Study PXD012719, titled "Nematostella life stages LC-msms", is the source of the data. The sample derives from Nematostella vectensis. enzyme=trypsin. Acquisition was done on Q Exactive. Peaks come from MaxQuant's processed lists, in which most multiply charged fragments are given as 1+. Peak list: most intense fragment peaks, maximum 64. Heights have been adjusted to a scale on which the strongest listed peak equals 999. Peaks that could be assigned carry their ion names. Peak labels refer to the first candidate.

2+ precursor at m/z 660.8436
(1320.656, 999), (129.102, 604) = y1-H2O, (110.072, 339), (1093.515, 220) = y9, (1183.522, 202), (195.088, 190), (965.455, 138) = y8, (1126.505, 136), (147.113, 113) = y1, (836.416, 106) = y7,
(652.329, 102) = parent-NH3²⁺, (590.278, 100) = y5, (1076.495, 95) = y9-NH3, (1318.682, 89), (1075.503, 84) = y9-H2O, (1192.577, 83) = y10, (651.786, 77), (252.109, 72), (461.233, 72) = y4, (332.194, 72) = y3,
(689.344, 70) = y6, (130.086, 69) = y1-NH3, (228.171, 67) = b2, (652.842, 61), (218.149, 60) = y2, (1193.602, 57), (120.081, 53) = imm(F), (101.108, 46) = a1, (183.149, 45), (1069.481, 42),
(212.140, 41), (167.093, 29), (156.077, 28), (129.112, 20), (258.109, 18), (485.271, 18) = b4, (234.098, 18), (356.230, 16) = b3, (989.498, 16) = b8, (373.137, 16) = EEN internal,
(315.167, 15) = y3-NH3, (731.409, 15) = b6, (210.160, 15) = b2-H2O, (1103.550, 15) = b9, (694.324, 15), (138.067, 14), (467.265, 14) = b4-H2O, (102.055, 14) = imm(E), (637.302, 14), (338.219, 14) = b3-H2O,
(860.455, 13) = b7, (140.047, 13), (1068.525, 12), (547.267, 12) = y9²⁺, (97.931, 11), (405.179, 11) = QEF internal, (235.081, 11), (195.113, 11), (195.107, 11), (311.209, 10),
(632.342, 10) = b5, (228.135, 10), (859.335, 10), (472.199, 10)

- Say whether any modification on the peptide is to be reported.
  The answer is no.

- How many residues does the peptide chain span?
  It has 11 residues.

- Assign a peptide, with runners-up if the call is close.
  KVQEFVEENAK - very strong

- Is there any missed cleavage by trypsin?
  The count is 1, after K1.

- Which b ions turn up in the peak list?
  b2, b3, b4, b5, b6, b7, b8 and b9.